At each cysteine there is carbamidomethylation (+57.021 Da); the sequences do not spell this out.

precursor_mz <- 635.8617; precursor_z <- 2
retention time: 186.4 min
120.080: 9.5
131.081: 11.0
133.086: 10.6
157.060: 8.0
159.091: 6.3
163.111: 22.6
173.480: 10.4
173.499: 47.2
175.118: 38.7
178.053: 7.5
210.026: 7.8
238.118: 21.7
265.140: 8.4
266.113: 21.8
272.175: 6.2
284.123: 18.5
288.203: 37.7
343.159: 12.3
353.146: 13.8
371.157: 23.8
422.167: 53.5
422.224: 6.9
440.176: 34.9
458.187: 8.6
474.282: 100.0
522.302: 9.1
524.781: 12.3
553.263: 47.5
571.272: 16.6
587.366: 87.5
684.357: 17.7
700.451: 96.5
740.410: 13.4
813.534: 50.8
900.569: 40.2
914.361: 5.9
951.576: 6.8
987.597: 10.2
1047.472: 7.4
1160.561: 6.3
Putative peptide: [Gln->pyro-Glu]-QTASSLLLWLR
How sure: 0.99
Mods: cyclisation to pyroglutamate on the N-terminus | Formula: C59H95N15O16 | Theoretical neutral mass: 1269.7081 Da | Mass error: +0.6 ppm | Matched intensity: 70% | Source protein: ATP-dependent RNA helicase DHX58 (Dhx58, Q99J87) | Order not fixed by the main ion series: Q1-A3
Fragment matches:
159.091	Imm-W
175.118	y1
266.113	b3-H2O
284.123	b3
288.203	y2
343.159	a4
353.146	b4-H2O
371.157	b4
440.176	b5-H2O
458.187	b5
474.282	y3
553.263	b6-H2O
571.272	b6
587.366	y4
684.357	b7
700.451	y5
813.534	y6
900.569	y7
987.597	y8

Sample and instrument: The sample under study is from Mus musculus. The study asks why tumor-associated macrophages cross-present antigens poorly, linking this to hyperactive lysosomal cysteine protease activity, and tests a lysosome-targeted DNA nanodevice (E64-DNA) that inhibits these proteases in mouse tumor models. Proteomics compared whole-cell lysates of M1 and M2 bone marrow-derived macrophages and sorted M1-like and M2-like tumor-associated macrophages. The peptides result from digestion with trypsin. Setup: Orbitrap Fusion Lumos, HCD.